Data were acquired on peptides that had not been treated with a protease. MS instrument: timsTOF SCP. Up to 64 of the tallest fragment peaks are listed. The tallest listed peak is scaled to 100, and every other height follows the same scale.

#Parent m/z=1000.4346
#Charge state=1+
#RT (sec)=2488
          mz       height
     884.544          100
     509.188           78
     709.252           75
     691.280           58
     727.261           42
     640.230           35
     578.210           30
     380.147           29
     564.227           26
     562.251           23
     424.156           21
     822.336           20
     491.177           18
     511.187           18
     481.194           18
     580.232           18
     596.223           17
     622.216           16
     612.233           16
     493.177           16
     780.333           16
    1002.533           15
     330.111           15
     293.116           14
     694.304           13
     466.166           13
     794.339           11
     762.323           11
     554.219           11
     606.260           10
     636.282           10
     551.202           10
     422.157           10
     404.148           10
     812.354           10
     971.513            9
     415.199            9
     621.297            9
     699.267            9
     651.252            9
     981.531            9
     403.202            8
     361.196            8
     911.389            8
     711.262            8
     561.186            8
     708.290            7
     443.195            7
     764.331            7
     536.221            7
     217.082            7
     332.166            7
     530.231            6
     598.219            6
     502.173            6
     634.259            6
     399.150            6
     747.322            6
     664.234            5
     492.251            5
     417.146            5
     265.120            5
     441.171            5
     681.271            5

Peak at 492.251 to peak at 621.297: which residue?
The interval measures 129.046 and matches glutamate (E), residue mass 129.043.

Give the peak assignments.
492.251 = y5, 621.297 = y6, 217.082 = b2, 380.147 = b3, 509.188 = b4, 640.230 = b5, 727.261 = b6, 911.389 = b8, 491.177 = b4-H2O, 622.216 = b5-H2O, 709.252 = b6-H2O, 822.336 = b7-H2O, 481.194 = a4, 612.233 = a5, 699.267 = a6, 332.166 = internal MSI, 403.202 = internal MSIA, 404.148 = internal EYE-H2O, 422.157 = internal EYE, 424.156 = internal YEM, 511.187 = internal YEMS

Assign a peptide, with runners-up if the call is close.
SEYEMSIAA (firm)

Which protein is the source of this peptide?
Outer mitochondrial transmembrane helix translocase (ATAD1, Q8NBU5), residues 70 to 78.